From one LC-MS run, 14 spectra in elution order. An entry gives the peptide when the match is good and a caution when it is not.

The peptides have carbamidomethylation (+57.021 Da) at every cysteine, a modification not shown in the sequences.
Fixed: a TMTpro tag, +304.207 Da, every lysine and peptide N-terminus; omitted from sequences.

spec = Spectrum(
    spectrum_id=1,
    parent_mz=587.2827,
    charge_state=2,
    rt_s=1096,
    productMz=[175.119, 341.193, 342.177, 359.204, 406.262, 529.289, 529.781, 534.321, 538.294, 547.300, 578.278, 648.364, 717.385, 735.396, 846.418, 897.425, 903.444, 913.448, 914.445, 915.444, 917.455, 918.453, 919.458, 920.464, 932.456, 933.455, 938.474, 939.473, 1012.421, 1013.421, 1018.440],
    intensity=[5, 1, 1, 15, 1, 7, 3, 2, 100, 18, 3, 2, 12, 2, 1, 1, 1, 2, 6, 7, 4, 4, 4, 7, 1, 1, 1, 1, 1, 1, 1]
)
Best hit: TQNS[+79.9663]PSR
Match confidence: 0.98
Ion assignments:
175.12	y1
341.19	y3-H2O
342.18	y3-NH3
359.20	y3
406.26	b1
534.32	b2
538.29	precursor-H3PO4++
578.28	precursor-H2O++
648.36	b3
717.39	b4-H3PO4

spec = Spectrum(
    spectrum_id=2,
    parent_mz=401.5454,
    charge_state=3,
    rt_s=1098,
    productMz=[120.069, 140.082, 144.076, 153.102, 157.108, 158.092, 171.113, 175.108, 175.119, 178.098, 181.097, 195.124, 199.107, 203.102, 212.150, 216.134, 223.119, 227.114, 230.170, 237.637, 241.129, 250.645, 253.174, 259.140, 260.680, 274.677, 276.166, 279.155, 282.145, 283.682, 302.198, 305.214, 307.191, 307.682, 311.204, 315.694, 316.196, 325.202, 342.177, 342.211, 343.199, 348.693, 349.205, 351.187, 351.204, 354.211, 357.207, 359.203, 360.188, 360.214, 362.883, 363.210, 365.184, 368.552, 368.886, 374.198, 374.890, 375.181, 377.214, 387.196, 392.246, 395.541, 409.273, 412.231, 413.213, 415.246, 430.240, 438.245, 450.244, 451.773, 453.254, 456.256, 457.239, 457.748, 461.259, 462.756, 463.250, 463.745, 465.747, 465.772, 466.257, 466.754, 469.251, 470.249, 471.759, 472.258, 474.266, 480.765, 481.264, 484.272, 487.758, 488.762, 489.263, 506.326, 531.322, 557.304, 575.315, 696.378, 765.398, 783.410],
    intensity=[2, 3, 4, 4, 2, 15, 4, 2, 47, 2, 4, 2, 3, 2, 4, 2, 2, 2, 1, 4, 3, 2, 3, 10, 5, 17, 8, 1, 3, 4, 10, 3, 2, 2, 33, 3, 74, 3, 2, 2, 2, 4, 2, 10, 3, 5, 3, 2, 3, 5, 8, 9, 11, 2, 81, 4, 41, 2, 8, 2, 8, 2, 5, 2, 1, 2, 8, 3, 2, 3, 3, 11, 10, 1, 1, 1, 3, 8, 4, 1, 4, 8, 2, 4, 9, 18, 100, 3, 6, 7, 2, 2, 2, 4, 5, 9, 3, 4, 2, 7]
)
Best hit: SRT[+79.9663]PTTR
Match confidence: 0.99
Ion assignments:
157.11	y1-H2O
158.09	y1-NH3
171.11	PT-CO internal
175.11	TT-CO internal
175.12	y1
181.10	PT-H2O internal
199.11	PT internal
203.10	TT internal
237.64	y4++
259.14	y2-NH3
274.68	b2++
276.17	y2
279.16	y5-H3PO4++
305.21	intact tag
316.20	b3-H3PO4++
357.21	y6-H3PO4++
359.20	y3-H2O
360.19	y3-NH3
365.18	b3++
368.89	precursor-H3PO4+++
377.21	y3
392.25	b1
395.54	precursor-H2O+++
415.25	b5-H3PO4++
456.26	y4-H2O
457.24	y4-NH3
465.77	b6-H3PO4++
474.27	y4
531.32	b2-NH3
557.30	y5-H3PO4

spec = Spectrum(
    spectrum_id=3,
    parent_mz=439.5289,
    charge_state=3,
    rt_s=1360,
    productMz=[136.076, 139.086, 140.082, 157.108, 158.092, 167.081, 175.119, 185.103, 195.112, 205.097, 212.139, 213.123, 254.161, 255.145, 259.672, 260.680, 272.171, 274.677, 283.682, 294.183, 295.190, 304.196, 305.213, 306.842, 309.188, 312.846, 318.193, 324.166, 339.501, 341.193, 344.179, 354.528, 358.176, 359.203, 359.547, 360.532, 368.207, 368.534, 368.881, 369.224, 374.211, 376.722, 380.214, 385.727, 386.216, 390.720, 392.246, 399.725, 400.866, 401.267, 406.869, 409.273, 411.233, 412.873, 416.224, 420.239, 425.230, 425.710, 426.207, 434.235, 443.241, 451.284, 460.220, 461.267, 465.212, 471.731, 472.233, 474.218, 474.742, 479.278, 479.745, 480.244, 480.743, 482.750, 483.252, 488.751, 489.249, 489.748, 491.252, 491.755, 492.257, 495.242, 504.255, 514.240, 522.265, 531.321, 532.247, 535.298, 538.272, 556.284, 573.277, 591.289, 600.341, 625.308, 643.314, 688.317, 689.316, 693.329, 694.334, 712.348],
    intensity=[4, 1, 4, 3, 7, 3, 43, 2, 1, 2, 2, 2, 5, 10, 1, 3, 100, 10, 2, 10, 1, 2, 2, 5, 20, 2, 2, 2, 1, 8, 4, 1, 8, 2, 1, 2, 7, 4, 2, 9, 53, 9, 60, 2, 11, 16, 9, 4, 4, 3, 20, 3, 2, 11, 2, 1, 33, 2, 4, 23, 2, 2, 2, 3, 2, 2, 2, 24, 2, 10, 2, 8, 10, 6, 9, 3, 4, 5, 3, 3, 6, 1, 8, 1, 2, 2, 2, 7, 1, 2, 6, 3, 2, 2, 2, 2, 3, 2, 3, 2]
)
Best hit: SRS[+79.9663]YS[+79.9663]PR
Match confidence: 0.98
Ion assignments:
136.08	Y immonium
157.11	y1-H2O
158.09	y1-NH3
175.12	y1
254.16	y2-H2O
255.15	y2-NH3
272.17	y2
274.68	b2++
305.21	intact tag
309.19	b3-H3PO4++
341.19	y3-H3PO4
358.18	b3++
390.72	b4-H3PO4++
392.25	b1
406.87	precursor-H3PO4+++
474.22	b5-H3PO4++
504.26	y4-H3PO4
531.32	b2-NH3

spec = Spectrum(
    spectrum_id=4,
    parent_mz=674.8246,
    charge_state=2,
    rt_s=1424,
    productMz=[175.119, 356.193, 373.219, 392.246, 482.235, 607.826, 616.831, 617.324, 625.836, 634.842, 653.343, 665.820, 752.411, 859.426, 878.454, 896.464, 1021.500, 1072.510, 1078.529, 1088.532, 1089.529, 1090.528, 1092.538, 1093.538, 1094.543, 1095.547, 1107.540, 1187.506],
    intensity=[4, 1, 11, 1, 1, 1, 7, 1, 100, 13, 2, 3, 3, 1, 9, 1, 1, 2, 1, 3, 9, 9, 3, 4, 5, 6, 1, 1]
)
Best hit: SSSSVGS[+79.9663]PTR
Match confidence: 0.99
Ion assignments:
175.12	y1
356.19	y3-NH3
373.22	y3
392.25	b1
625.84	precursor-H3PO4++
653.34	b4
665.82	precursor-H2O++
752.41	b5
859.43	y9-H3PO4
878.45	b7-H3PO4

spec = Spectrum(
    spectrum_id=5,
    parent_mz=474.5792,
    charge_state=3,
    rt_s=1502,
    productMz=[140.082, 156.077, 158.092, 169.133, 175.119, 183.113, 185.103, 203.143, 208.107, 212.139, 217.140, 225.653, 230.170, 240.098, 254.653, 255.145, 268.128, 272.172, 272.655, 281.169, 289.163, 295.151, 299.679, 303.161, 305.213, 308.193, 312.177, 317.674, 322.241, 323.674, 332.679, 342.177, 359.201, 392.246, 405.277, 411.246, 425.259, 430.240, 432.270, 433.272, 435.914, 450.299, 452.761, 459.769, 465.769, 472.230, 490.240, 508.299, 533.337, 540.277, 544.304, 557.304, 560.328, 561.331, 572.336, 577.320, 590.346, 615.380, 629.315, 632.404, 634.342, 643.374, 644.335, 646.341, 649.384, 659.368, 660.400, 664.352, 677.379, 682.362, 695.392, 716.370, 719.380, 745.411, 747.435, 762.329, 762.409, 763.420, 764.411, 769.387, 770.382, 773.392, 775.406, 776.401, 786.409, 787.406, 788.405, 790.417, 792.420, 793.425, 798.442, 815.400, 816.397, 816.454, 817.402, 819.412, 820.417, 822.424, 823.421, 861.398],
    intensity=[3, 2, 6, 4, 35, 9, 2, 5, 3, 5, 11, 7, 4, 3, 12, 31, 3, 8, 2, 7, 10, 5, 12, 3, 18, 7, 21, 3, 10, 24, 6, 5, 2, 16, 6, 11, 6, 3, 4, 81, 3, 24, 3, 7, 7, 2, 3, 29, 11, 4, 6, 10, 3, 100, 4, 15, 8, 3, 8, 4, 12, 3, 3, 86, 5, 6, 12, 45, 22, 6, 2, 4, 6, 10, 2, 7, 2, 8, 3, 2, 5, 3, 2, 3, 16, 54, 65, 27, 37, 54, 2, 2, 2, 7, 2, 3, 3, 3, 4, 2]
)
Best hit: QQVSS[+79.9663]PVHR
Match confidence: 0.99
Ion assignments:
158.09	y1-NH3
175.12	y1
254.65	y4++
289.16	y5-H3PO4++
295.15	y2-NH3
305.21	intact tag
312.18	y2
332.68	y6-H3PO4++
405.28	a1
411.25	y3
433.27	b1
508.30	y4
533.34	a2
544.30	b2-NH3
561.33	b2
577.32	y5-H3PO4
632.40	a3
643.37	b3-NH3
660.40	b3
664.35	y6-H3PO4
747.44	b4
762.33	y6
763.42	y7-H3PO4
816.45	b5-H3PO4
861.40	y7

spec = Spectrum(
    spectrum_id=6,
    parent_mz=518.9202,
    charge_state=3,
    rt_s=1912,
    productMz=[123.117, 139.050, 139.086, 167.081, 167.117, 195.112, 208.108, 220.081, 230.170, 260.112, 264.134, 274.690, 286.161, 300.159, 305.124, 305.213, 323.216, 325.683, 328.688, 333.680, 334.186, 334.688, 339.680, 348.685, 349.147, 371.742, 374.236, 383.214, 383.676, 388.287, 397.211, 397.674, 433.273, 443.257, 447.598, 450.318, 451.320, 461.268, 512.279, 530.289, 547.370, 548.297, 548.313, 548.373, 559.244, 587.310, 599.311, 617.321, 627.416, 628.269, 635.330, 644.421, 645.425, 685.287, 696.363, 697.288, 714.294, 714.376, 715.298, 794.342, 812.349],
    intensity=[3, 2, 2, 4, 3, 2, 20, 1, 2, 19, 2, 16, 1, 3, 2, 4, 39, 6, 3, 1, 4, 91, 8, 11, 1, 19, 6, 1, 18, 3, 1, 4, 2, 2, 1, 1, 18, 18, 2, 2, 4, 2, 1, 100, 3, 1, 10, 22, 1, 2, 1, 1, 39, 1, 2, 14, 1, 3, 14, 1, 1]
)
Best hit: S[+79.9663]SSS[+79.9663]PPPK
Match confidence: 0.85
Alternative assignments: SS[+79.9663]SS[+79.9663]PPPK (prob. 0.10)
Positional isomers that this scan does not fully resolve.
Ion assignments, assuming the first:
167.12	PP-CO internal
195.11	PP internal
274.69	y2++
305.21	intact tag
323.22	y3++
371.74	y4++
451.32	y1
461.27	b2-H3PO4
548.30	b3-H3PO4
548.37	y2
559.24	b2
627.42	y3-H2O
628.27	b3-H2O
645.43	y3
715.30	b4-H3PO4
812.35	b5-H3PO4

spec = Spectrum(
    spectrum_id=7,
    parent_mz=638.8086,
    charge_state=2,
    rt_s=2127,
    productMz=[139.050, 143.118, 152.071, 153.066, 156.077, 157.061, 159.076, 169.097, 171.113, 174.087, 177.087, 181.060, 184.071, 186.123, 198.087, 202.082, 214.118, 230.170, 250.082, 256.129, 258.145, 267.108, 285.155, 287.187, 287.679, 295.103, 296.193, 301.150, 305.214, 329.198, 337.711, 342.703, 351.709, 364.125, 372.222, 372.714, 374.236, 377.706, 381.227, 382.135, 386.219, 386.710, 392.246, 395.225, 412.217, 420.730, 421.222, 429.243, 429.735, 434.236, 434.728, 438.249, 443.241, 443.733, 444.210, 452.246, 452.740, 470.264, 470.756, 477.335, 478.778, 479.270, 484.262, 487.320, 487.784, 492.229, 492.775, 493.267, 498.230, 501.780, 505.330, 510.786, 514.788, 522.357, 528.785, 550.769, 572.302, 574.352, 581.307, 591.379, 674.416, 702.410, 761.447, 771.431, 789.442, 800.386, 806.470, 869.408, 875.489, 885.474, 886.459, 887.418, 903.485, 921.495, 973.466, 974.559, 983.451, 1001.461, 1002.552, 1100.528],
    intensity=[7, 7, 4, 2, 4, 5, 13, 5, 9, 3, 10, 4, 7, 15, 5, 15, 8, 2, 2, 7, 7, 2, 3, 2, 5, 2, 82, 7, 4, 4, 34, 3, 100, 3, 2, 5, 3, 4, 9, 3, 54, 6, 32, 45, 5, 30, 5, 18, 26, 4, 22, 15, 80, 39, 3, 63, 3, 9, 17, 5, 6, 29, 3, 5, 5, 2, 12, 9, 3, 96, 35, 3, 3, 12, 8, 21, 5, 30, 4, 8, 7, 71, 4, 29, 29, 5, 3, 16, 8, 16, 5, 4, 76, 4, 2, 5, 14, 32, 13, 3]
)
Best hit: SLS[+79.9663]QSNVAS
Match confidence: 0.99
Ion assignments:
159.08	y2-H2O
177.09	y2
258.15	y3-H2O
285.16	NVA internal
301.15	SNV internal
305.21	intact tag
392.25	b1
477.34	a2
487.32	b2-H2O
505.33	b2
574.35	b3-H3PO4
702.41	b4-H3PO4
789.44	b5-H3PO4
800.39	b4
869.41	b5-H2O
887.42	b5
903.49	b6-H3PO4
973.47	a6
983.45	b6-H2O
1001.46	b6
1002.55	b7-H3PO4
1100.53	b7

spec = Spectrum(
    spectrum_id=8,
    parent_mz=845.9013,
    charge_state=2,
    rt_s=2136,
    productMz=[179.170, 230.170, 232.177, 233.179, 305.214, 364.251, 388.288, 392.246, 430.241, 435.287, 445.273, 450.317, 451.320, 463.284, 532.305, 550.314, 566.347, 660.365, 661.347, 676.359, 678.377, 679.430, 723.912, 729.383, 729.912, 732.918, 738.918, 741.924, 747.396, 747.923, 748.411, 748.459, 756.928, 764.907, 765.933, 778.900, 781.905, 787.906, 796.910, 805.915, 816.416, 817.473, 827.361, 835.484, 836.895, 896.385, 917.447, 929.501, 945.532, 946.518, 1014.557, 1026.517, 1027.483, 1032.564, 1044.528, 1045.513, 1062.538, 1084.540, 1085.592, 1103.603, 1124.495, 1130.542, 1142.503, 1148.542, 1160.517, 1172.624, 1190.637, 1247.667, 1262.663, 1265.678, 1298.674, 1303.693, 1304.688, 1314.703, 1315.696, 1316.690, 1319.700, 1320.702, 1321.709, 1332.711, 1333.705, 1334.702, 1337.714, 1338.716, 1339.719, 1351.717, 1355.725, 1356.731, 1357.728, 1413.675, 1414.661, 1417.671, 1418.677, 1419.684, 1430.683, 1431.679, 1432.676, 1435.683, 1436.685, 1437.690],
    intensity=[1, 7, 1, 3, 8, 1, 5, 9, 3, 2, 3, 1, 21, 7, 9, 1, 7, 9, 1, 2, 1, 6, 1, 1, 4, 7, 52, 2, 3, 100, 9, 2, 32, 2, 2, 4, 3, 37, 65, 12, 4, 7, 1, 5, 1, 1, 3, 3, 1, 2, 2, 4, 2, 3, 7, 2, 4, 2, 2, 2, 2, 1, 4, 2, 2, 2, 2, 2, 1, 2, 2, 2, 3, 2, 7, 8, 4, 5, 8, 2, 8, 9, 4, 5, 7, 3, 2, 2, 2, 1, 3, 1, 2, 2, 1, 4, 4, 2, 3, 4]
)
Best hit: SASQS[+79.9663]S[+79.9663]LDK
Match confidence: 0.75
Alternative assignments: SAS[+79.9663]QSS[+79.9663]LDK (prob. 0.20)
Positional isomers that this scan does not fully resolve.
Ion assignments, assuming the first:
305.21	intact tag
364.25	a1
392.25	b1
435.29	a2
445.27	b2-H2O
451.32	y1
463.28	b2
532.31	b3-H2O
550.31	b3
566.35	y2
660.37	b4-H2O
661.35	b4-NH3
678.38	b4
679.43	y3
747.40	b5-H3PO4
748.46	y4-H3PO4
796.91	precursor-H3PO4++
827.36	b5-H2O
836.90	precursor-H2O++
1027.48	b7-H3PO4
1130.54	y7-H3PO4
1142.50	b8-H3PO4

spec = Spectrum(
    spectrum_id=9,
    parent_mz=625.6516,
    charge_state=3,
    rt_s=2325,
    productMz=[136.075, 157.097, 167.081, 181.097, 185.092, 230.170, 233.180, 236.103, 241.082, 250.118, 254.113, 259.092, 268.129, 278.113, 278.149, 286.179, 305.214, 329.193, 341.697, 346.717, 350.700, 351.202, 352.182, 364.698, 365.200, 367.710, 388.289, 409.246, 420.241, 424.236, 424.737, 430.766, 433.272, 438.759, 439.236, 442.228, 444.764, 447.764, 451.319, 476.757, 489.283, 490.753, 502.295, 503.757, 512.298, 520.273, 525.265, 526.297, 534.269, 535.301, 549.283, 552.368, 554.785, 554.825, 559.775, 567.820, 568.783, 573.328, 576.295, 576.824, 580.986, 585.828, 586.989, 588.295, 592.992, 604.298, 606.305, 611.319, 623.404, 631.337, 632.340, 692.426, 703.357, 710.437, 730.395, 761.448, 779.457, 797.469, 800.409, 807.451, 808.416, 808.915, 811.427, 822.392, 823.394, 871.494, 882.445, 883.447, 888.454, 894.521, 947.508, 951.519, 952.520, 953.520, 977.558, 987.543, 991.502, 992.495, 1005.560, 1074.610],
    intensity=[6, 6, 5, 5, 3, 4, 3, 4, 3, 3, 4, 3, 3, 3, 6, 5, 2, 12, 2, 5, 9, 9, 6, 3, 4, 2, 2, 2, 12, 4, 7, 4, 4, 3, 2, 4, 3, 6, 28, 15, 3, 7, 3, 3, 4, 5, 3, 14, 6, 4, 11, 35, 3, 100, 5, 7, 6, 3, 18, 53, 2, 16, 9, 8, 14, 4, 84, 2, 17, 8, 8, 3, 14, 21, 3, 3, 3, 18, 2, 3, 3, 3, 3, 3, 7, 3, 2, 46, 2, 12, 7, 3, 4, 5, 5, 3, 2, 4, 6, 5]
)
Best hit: DEGPPT[+79.9663]PSSATK
Match confidence: 0.99
Ion assignments:
157.10	PS-CO internal
167.08	PS-H2O internal
185.09	PS internal
305.21	intact tag
346.72	y4-H2O++
420.24	b1
438.76	y6-H2O++
447.76	y6++
451.32	y1
489.28	y7-H3PO4++
549.28	b2
552.37	y2
588.30	b3-H2O
592.99	precursor-H3PO4+++
606.31	b3
623.40	y3
692.43	y4-H2O
703.36	b4
710.44	y4
779.46	y5-H2O
797.47	y5
800.41	b5
883.45	b6-H3PO4
894.52	y6
977.56	y7-H3PO4
1074.61	y8-H3PO4

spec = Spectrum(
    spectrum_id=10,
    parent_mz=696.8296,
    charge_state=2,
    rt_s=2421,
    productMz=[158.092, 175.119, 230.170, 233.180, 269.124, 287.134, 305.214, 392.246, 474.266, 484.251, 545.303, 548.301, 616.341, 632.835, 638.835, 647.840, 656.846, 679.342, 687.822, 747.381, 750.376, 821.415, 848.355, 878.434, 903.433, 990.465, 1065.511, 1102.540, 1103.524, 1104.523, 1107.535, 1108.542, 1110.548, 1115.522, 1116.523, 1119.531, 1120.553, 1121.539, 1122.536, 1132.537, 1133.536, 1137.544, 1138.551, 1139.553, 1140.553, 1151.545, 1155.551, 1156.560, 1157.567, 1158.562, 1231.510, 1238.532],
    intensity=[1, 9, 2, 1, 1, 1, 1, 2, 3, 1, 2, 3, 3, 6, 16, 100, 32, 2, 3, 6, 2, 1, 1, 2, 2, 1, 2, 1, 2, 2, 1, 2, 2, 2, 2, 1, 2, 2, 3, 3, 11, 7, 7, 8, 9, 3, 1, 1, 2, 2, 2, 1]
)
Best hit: SSS[+79.9663]MAAGLER
Match confidence: 0.60
Alternative assignments: SS[+79.9663]SMAAGLER (prob. 0.35)
Positional isomers that this scan does not fully resolve.
Ion assignments, assuming the first:
158.09	y1-NH3
175.12	y1
287.13	y2-NH3
305.21	intact tag
392.25	b1
474.27	y4
545.30	y5
548.30	b3-H3PO4
616.34	y6
647.84	precursor-H3PO4++
679.34	b4-H3PO4
687.82	precursor-H2O++
747.38	y7
750.38	b5-H3PO4
821.42	b6-H3PO4
848.36	b5
878.43	b7-H3PO4
903.43	y9-H3PO4
1120.55	b9-H3PO4

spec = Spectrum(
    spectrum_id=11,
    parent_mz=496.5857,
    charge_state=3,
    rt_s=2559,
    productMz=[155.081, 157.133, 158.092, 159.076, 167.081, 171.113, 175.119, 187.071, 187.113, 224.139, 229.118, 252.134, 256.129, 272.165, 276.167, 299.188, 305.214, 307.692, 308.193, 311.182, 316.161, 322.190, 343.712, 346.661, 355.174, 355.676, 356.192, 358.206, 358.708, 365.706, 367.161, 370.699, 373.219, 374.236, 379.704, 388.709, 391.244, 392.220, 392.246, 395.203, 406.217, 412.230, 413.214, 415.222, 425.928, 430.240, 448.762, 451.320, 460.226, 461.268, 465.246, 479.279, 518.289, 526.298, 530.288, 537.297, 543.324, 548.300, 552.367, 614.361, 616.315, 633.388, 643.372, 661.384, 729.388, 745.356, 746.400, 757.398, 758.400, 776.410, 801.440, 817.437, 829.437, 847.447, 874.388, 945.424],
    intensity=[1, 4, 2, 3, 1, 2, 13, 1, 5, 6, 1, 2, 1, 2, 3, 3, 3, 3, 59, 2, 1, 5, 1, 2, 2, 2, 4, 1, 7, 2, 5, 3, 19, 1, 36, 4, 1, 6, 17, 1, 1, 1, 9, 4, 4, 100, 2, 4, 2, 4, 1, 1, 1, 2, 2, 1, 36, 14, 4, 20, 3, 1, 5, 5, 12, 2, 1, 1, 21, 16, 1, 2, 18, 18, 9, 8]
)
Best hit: SSS[+79.9663]LDALGPTR
Match confidence: 0.95
Alternative assignments: SS[+79.9663]SLDALGPTR (prob. 0.05)
Positional isomers that this scan does not fully resolve.
Ion assignments, assuming the first:
155.08	GP internal
158.09	y1-NH3
159.08	DA-CO internal
171.11	LG internal
175.12	y1
187.07	DA internal
187.11	y3++
229.12	LD internal
256.13	GPT internal
272.17	y5++
276.17	y2
305.21	intact tag
356.19	y3-NH3
373.22	y3
392.25	b1
412.23	y4-H2O
413.21	y4-NH3
430.24	y4
461.27	b2-H2O
479.28	b2
526.30	y5-NH3
543.32	y5
548.30	b3-H3PO4
614.36	y6
661.38	b4-H3PO4
729.39	y7
776.41	b5-H3PO4
847.45	b6-H3PO4
874.39	b5
945.42	b6

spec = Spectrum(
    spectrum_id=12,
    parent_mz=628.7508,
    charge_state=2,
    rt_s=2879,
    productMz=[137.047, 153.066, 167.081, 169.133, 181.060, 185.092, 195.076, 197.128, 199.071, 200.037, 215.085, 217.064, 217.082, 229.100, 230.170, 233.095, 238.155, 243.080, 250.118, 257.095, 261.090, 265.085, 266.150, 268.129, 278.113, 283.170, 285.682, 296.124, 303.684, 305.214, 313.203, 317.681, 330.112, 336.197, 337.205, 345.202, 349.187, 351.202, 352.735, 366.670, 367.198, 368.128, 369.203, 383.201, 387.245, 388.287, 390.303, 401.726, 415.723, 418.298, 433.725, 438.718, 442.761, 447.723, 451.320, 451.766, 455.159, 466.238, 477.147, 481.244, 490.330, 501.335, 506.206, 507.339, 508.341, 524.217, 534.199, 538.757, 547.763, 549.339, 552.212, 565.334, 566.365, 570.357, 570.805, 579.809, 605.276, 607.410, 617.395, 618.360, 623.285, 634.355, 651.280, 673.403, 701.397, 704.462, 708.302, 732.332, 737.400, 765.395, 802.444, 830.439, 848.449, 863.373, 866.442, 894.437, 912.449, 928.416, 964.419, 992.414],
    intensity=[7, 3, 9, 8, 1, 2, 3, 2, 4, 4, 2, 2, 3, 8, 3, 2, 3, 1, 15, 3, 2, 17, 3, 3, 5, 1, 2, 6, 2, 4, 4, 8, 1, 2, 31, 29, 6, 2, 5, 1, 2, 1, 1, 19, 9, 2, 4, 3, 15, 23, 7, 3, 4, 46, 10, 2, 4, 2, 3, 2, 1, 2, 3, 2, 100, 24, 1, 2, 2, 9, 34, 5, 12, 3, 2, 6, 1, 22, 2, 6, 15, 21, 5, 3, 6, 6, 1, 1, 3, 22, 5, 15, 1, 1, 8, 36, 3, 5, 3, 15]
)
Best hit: LM[+15.9949]S[+79.9663]MEMD
Match confidence: 0.99
Ion assignments:
265.09	y2
305.21	intact tag
390.30	a1
418.30	b1
501.34	b2-CH4SO
565.33	b2
634.36	b3-H3PO4
732.33	b3
765.40	b4-H3PO4
863.37	b4
894.44	b5-H3PO4
928.42	b5-CH4SO
964.42	a5
992.41	b5

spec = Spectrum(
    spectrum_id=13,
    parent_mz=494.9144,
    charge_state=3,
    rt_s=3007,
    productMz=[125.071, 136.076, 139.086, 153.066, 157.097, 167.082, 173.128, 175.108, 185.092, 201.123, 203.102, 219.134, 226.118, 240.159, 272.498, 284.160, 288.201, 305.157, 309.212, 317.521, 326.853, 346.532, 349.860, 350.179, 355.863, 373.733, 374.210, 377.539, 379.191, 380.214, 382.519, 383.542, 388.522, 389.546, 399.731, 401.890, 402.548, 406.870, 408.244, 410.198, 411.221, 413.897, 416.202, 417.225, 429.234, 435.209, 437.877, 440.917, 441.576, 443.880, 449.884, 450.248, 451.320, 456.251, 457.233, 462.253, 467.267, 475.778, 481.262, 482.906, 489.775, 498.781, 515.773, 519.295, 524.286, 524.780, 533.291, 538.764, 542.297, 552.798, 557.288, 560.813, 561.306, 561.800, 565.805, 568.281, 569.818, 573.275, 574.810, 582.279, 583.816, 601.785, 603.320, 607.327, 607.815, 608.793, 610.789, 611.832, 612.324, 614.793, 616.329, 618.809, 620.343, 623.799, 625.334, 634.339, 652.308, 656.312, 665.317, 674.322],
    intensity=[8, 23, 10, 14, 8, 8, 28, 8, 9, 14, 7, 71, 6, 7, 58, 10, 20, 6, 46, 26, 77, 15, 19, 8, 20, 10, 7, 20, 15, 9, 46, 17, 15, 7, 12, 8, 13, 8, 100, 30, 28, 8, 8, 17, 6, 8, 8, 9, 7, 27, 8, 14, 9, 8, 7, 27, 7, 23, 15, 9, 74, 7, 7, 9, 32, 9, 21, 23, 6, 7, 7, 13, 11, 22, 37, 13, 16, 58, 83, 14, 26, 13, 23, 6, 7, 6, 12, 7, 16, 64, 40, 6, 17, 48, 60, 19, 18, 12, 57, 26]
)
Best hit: RRES[+79.9663]YSTTV
Match confidence: 0.99
Ion assignments:
136.08	Y immonium
201.12	y2-H2O
219.13	y2
309.21	b2++
373.73	b3++
408.24	b4-H3PO4++
457.23	b4++
462.25	precursor-H3PO4+++
489.78	b5-H3PO4++
533.29	b6-H3PO4++
538.76	b5++
573.28	b6-H2O++
582.28	b6++
583.82	b7-H3PO4++
623.80	b7-H2O++
634.34	b8-H3PO4++
674.32	b8-H2O++

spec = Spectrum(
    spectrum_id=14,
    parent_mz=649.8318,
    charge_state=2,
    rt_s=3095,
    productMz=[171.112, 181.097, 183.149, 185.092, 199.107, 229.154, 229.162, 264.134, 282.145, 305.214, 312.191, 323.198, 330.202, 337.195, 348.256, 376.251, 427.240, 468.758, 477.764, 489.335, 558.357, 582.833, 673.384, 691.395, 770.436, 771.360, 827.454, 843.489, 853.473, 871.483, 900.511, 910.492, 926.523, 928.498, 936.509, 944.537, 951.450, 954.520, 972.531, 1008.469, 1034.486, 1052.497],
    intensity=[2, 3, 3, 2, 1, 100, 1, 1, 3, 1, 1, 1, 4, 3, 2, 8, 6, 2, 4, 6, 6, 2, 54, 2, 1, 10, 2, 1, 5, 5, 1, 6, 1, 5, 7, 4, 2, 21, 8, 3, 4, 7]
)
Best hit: ALS[+79.9663]DPTTPL
Match confidence: 0.99
Ion assignments:
171.11	PT-CO internal
181.10	PT-H2O internal
199.11	PT internal
229.15	y2
305.21	intact tag
312.19	y3-H2O
330.20	y3
348.26	a1
376.25	b1
489.34	b2
558.36	b3-H3PO4
673.38	b4-H3PO4
770.44	b5-H3PO4
771.36	b4
871.48	b6-H3PO4
951.45	b6-H2O
972.53	b7-H3PO4
1052.50	b7-H2O

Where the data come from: organism=Homo sapiens. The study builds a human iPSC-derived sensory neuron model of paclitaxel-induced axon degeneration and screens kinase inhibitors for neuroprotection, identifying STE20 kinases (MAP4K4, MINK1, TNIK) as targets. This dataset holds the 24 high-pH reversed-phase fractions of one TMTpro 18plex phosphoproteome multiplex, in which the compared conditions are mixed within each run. Experimental condition: run type: fraction series; extract: Fe-NTA phosphopeptide enrichment; fraction: 9. Peptides were produced with trypsin as the protease. Fragmentation by HCD; spectra measured on Orbitrap Ascend.